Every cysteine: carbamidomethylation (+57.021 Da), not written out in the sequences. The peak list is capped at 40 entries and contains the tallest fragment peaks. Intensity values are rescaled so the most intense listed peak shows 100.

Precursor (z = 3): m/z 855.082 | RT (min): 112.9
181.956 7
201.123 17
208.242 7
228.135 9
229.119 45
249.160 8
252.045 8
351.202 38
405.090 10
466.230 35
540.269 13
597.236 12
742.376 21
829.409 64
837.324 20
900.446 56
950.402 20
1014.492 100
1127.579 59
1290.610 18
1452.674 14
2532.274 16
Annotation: 201.123 a2, 228.135 int. IN, 229.119 b2, 351.202 y3, 466.230 y4, 540.269 b5-H2O, 742.376 y6, 829.409 y7, 900.446 y8, 1014.492 y9, 1127.579 y10
Proposed sequence: VELSEINGDAGSTYINASYIDGFK (confidence 90%)
Mods: none
Chemical formula: C113H171N27O41
Theoretical neutral mass: 2562.2126 Da
Bonds covered: 8 of 23
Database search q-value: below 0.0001
Source protein: Receptor-type tyrosine-protein phosphatase C (Ptprc, P06800)
Position in protein: 683-706
Neutral mass: 2562.224 Da
Order not fixed by the main ion series: V1-E2, L3-Y14, Y19-I20, G22-K24

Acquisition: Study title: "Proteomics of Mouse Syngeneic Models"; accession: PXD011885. Sample origin: Mus musculus. Sample conditions: strain: A20; tumor type: B cell lymphoma; extract: membrane-enriched fraction. The digestion used trypsin. Acquisition details: instrument Q Exactive, fragmentation HCD.